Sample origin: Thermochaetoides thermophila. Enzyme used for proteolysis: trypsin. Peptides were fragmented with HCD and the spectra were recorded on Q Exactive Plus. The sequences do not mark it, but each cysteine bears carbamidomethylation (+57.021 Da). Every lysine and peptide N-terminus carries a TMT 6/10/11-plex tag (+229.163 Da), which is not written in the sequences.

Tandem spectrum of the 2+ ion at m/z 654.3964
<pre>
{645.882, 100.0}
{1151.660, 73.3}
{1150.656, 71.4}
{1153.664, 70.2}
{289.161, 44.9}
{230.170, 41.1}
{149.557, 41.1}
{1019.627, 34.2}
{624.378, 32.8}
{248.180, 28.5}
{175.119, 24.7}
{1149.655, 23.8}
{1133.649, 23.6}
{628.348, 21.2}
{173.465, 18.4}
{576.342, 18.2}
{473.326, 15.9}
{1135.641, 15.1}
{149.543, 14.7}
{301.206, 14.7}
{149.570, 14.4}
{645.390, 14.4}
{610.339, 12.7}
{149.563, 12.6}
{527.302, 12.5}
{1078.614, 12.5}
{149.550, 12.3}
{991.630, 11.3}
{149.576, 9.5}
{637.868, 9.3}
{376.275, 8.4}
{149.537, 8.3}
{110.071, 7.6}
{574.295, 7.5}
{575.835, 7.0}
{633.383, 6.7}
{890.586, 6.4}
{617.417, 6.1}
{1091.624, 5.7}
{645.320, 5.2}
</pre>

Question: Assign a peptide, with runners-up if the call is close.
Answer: FKGVENR (0.98)

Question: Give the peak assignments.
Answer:
| m/z | ion |
|---|---|
| 175.119 | y1 |
| 230.170 | cleaved tag |
| 289.161 | y2 |
| 574.295 | y5 |
| 645.390 | precursor-H2O++ |
| 645.882 | precursor-NH3++ |
| 890.586 | b4 |
| 991.630 | a5 |
| 1019.627 | b5 |